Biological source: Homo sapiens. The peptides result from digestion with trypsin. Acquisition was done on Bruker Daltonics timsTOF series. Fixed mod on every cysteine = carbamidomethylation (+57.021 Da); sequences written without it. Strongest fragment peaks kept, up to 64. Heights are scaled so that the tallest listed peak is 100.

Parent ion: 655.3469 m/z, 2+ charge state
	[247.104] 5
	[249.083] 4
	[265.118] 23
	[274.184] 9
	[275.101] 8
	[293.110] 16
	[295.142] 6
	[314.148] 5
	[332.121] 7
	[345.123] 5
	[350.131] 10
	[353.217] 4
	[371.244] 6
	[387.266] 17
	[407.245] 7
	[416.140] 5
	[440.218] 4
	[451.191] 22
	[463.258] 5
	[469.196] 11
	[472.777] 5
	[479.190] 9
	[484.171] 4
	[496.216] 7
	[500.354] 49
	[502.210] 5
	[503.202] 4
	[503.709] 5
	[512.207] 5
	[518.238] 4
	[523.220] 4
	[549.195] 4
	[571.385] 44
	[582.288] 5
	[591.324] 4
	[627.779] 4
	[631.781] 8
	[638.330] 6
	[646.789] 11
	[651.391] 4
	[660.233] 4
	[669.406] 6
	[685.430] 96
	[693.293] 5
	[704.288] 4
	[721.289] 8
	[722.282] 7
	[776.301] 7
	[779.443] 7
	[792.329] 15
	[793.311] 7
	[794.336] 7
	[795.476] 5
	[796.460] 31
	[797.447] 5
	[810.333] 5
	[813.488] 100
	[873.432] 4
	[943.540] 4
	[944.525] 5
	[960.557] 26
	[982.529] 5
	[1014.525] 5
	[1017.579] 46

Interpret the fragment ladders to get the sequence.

Neutral precursor mass: 1308.679 Da, from m/z 655.3469 at charge 2+.

y ladder from the C-terminus, baseline water + proton = 19.018:
y2 274.184: +255.166 = perhaps R + V (order unknown)
y3 387.266: +113.082 = L/I
y4 500.354: +113.088 = L/I
y5 571.385: +71.031 = A
y6 685.430: +114.045 = N
y7 813.488: +128.058 = Q
y8 960.557: +147.069 = F
y9 1017.579: +57.022 = G
The last y ion falls 292.11 short of MH+, which corresponds to perhaps E + Y (order unknown)

Starting from a proton (1.007), the b series reads from the N-terminus:
b2 293.110: +292.103 = perhaps E + Y (order unknown)
b3 350.131: +57.021 = G
b ion 810.333: +460.202 = a gap, not read here

Sequence with mass gaps: [gap 292.103]GFQNALL[gap 255.166]. Read L as L or I.

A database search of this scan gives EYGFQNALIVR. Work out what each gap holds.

292.103 Da is EY, whose residues add up to 292.106.
255.166 Da is VR, whose residues add up to 255.170.
Peptide mass: 1308.683 Da (calculated).

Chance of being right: 0.99
Fragment annotation: 265.118: a2; 274.184: y2; 275.101: b2-H2O; 293.110: b2; 332.121: b3-H2O; 350.131: b3; 387.266: y3; 407.245: y7 2+; 479.190: b4-H2O; 496.216: internal-YGFQ; 500.354: y4; 571.385: y5; 685.430: y6; 721.289: b6-H2O; 722.282: b6-NH3; 792.329: b7-H2O; 793.311: b7-NH3; 796.460: y7-NH3; 810.333: b7; 813.488: y7; 943.540: y8-NH3; 960.557: y8; 1017.579: y9